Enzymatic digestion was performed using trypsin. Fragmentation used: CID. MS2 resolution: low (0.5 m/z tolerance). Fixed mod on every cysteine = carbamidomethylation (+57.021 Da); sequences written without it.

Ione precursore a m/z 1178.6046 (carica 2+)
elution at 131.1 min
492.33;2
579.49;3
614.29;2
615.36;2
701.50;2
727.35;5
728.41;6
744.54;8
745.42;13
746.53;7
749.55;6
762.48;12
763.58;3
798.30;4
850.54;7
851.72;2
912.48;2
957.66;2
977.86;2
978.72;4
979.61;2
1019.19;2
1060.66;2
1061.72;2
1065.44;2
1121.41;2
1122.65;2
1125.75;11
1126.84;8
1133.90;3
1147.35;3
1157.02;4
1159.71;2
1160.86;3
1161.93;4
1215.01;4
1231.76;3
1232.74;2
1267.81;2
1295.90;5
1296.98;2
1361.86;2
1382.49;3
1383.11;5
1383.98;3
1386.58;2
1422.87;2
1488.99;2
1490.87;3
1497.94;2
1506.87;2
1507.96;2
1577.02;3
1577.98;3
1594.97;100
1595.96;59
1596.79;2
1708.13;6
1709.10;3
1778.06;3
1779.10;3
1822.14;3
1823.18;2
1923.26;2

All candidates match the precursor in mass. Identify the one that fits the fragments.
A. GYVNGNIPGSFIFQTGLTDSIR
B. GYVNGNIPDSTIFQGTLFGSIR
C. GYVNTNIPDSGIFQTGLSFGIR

Answer: C
Looking at matched b and y ions, we get 3 for A, 9 for B and 20 for C.

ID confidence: high
Peaks accounted for: y4 (492.33); y5 (579.49); y7 (749.55); y8 (850.54); y9 (978.72); y10 (1125.75); y12 (1295.90); y15 (1594.97); y15^2 (798.30); y16 (1708.13); y17 (1822.14); y18 (1923.26); b7 (762.48); b10 (1061.72); b12 (1231.76); b14 (1506.87); b17 (1778.06); y15-H2O (1577.02); y15-NH3 (1577.98); b7-H2O (744.54); b7-NH3 (745.42); b9-NH3 (957.66); b14-H2O (1488.99); b7-NH3 isotope (746.53); b7 isotope (763.58); y8 isotope (851.72); y9 isotope (979.61); y10 isotope (1126.84); b12 isotope (1232.74); y12 isotope (1296.98); b14 isotope (1507.96); y15 isotope (1595.96); y16 isotope (1709.10); b17 isotope (1779.10); y17 isotope (1823.18)